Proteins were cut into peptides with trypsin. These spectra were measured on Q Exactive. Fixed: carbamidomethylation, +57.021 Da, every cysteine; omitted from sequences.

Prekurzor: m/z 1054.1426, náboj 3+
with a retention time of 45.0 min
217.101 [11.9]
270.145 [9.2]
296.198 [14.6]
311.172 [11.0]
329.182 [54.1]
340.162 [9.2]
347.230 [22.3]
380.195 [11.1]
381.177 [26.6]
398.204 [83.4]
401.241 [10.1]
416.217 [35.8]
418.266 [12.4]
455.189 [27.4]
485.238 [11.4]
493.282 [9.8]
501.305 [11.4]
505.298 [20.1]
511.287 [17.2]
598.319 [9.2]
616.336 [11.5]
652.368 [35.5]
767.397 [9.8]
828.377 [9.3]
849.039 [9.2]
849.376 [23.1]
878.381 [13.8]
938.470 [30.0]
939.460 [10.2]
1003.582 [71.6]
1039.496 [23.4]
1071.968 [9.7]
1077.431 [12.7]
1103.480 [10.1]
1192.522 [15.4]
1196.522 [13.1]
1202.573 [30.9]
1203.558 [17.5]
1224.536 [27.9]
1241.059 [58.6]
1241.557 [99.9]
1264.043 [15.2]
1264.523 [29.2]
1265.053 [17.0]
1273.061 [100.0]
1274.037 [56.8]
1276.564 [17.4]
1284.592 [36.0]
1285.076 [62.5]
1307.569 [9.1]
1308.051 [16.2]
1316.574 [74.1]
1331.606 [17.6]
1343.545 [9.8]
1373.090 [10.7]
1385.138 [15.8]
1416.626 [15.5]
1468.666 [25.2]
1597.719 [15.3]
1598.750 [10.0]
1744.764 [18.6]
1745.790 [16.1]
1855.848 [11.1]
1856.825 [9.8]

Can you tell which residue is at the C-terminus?
Residue: lysine (K).

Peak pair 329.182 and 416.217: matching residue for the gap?
For a gap of 87.035, the match is serine (S), with residue mass 87.032.

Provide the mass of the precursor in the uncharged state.
Computed: 3159.406 Da. Method: (m/z − 1.00728) × 3.

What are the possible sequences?
SQLSISPGGQDM(ox)AQFEHEYTGNDFSASLK (99%)

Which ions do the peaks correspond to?
b3-18: 311.172
b3: 329.182
int(PGGQ): 340.162
y3: 347.230
b4-18: 398.204
y4-17: 401.241
b4: 416.217
y4: 418.266
int(PGGQD): 455.189
y5: 505.298
b5-18: 511.287
b6-18: 598.319
b6: 616.336
y6: 652.368
y7: 767.397
y9: 938.470
y10: 1039.496
y19^2: 1103.480
y22-64^2: 1192.522
y11: 1202.573
y22^2: 1224.536
y23-64^2: 1241.059
y23-64^2 isotope: 1241.557
y23-18^2: 1264.043
y23-17^2: 1264.523
y23^2: 1273.061
y24-18^2: 1307.569
y24-17^2: 1308.051
y24^2: 1316.574
y12: 1331.606
y25^2: 1373.090
b14: 1416.626
y13: 1468.666
y14: 1597.719
y15: 1744.764
y16-17: 1855.848

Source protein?
Translocase of outer membrane 40 kDa subunit (FUG_LOCUS421448, A0A2H3HET7, Gibberella zeae), residues 134 to 162.

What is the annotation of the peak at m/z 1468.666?
m/z 1468.666: y13, the last 13 residues (HEYTGNDFSASLK), charge 1+.